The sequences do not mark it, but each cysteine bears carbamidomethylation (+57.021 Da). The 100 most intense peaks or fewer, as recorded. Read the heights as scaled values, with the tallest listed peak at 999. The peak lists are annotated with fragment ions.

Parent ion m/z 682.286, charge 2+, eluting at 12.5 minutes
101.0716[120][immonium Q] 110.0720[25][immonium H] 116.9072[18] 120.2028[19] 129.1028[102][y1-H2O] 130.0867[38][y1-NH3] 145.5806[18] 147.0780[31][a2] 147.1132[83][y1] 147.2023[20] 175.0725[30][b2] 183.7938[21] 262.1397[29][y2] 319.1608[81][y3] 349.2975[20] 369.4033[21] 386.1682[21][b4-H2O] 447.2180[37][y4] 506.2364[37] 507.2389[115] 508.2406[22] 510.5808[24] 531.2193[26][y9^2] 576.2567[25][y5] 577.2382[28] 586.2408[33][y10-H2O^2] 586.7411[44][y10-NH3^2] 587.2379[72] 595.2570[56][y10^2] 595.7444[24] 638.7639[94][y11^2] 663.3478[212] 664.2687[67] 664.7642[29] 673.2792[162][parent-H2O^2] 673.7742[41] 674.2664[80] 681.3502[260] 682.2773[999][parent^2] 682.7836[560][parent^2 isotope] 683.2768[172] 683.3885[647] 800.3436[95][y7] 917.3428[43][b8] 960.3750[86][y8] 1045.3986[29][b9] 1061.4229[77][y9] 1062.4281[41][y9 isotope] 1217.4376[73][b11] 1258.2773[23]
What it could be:
1. SSQTCHSEQGDK | 99%
Modified residues: only the fixed ones | Molecular formula: C51H82N18O24S | Share of listed intensity explained: 60% | Organism: Homo sapiens | Measured neutral mass: 1362.557 Da

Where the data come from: The sample derives from Homo sapiens. Sample conditions: material: cell line; strain: TYKNU. Precursor fragmentation: HCD.